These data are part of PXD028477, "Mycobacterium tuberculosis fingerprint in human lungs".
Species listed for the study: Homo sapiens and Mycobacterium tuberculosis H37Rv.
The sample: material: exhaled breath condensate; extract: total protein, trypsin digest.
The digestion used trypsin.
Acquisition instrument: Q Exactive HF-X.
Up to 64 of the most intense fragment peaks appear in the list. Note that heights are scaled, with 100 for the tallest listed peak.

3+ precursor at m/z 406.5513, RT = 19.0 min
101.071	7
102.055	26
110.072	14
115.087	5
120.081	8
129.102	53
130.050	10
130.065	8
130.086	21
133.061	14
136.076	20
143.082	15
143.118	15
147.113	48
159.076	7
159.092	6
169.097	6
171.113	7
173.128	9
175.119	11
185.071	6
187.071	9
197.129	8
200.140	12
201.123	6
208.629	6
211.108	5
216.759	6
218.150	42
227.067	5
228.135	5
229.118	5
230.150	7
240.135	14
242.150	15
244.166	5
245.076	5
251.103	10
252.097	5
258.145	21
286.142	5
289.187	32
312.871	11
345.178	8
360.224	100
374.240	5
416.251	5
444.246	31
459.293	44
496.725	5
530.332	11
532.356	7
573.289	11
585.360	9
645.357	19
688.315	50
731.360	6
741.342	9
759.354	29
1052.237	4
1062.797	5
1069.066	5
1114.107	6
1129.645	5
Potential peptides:
- KESVEDAVAAAK | near certain
Modified residues: none | Calculated monoisotopic mass: 1216.6299 Da | Bonds covered: 10 of 11 | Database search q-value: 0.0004 | Source protein: Chaperonin GroEL 1 (groEL1, P9WPE9) | Residues: 391-402 | Residues the ladder does not order: K1-E2
Peak assignments:
101.071	7 (unknown)
102.055	26 (immonium E)
110.072	14 (unknown)
115.087	5 (AA-CO internal)
120.081	8 (unknown)
129.102	53 (y1-H2O)
130.050	10 (unknown)
130.065	8 (unknown)
130.086	21 (y1-NH3)
133.061	14 (unknown)
136.076	20 (unknown)
143.082	15 (AA internal)
143.118	15 (AV-CO internal)
147.113	48 (y1)
159.076	7 (DA-CO internal)
159.092	6 (unknown)
169.097	6 (unknown)
171.113	7 (AV internal)
173.128	9 (unknown)
175.119	11 (unknown)
185.071	6 (unknown)
187.071	9 (DA internal)
197.129	8 (unknown)
200.140	12 (y2-H2O)
201.123	6 (y2-NH3)
208.629	6 (unknown)
211.108	5 (VE-H2O internal)
216.759	6 (unknown)
218.150	42 (y2)
227.067	5 (ED-H2O internal)
228.135	5 (unknown)
229.118	5 (VE internal)
230.150	7 (y5²⁺)
240.135	14 (b2-H2O)
242.150	15 (AVA internal)
244.166	5 (unknown)
245.076	5 (ED internal)
251.103	10 (unknown)
252.097	5 (unknown)
258.145	21 (b2)
286.142	5 (DAV internal)
289.187	32 (y3)
312.871	11 (unknown)
345.178	8 (b3)
360.224	100 (y4)
374.240	5 (unknown)
416.251	5 (a4)
444.246	31 (b4)
459.293	44 (y5)
496.725	5 (unknown)
530.332	11 (y6)
532.356	7 (unknown)
573.289	11 (b5)
585.360	9 (unknown)
645.357	19 (y7)
688.315	50 (b6)
731.360	6 (a7)
741.342	9 (b7-H2O)
759.354	29 (b7)
1052.237	4 (unknown)
1062.797	5 (unknown)
1069.066	5 (unknown)
1114.107	6 (unknown)
1129.645	5 (unknown)